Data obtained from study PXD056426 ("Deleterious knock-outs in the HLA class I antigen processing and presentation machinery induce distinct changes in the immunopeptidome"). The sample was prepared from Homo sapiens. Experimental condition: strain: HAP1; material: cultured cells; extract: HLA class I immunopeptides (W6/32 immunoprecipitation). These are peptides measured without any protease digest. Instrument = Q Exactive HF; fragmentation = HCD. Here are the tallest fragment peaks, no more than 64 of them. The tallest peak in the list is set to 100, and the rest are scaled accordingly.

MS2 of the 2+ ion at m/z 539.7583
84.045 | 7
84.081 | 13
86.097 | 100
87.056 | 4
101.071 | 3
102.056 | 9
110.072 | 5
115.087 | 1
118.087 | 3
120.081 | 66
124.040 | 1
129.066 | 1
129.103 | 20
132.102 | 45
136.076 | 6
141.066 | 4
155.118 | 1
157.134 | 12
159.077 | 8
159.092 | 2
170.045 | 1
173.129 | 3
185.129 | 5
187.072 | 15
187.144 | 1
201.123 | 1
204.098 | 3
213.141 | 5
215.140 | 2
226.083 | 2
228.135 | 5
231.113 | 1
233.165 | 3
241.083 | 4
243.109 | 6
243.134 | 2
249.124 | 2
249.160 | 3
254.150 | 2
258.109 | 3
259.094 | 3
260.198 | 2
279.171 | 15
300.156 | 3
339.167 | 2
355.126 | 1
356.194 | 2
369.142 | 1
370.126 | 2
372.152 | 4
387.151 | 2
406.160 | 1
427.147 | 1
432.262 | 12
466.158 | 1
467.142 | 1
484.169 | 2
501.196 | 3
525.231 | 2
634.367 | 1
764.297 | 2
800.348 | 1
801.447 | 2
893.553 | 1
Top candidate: GEINQEEFI [highly likely]
Molecular formula: C47H71N11O18; Theoretical neutral mass: 1077.4979 Da; Precursor error: +3.9 ppm; Bond coverage: 4 of 8; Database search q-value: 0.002; Taxon: Homo sapiens; Precursor neutral mass: 1077.502 Da; Stretches of unproven order: G1-E2, N4-E7
Fragment ions:
132.102	y1
279.171	y2
187.072	b2
300.156	b3
800.348	b7
525.231	b5-NH3
159.077	a2
215.140	internal EI-CO
228.135	internal IN
241.083	internal EE-H2O
243.109	internal NQ
243.134	internal EI
258.109	internal QE
259.094	internal EE
356.194	internal INQ
369.142	internal QEE-H2O
372.152	internal NQE
387.151	internal QEE
406.160	internal EEF
501.196	internal NQEE
84.045	immonium E-H2O
86.097	immonium L/I
87.056	immonium N
101.071	immonium Q
102.056	immonium E
120.081	immonium F